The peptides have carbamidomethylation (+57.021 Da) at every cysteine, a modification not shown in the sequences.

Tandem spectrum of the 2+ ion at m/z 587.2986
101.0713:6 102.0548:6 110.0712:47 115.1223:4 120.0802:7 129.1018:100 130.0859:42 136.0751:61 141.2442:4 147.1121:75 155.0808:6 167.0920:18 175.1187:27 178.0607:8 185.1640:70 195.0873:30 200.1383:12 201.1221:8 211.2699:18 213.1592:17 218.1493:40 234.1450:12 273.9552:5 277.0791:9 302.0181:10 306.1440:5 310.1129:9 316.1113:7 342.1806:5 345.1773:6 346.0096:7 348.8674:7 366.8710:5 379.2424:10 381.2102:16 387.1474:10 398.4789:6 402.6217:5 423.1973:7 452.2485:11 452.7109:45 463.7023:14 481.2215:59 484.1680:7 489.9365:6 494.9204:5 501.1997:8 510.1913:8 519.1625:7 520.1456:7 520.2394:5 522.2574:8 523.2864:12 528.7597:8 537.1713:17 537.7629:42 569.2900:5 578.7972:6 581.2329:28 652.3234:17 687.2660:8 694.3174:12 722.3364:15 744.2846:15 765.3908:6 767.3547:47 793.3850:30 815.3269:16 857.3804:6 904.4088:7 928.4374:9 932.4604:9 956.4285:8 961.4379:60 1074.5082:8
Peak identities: 147.11 y1 +K, 218.15 y2 +A, 381.21 y3 +Y, 452.25 y4 +A, 523.29 y5 +A, 652.32 y6 +E, 767.35 y7 +D, 904.41 y8 +H, 452.71 y8²⁺, 961.44 y9 +G, 481.22 y9²⁺, 1074.51 y10 +L, 537.76 y10²⁺, 213.16 b2 +VL, 522.26 b5 +GHD, 722.34 b7 +EA, 793.39 b8 +A, 956.43 b9 +Y, 129.10 y1-H2O, 130.09 y1-NH3, 200.14 y2-H2O, 201.12 y2-NH3, 528.76 y10-H2O²⁺, 185.16 a2, 765.39 a8, 167.09 int(GH-CO), 195.09 int(GH), 306.14 int(AAY), 310.11 int(GHD), 316.11 int(DEA), 387.15 int(DEAA), 423.20 int(LGHD), 102.05 imm E, 110.07 imm H, 136.08 imm Y
Rank 1: VLGHDEAAYAK (prob. 99%)
Modifications: none; Mass error: +0.1 ppm; Bonds covered: 10 of 10; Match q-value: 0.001; Measured neutral mass: 1172.583 Da; Termini: one end was not made by the enzyme; Order not shown by the fragments: none

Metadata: The proteins had been digested by trypsin. Acquisition instrument: Q Exactive HF-X.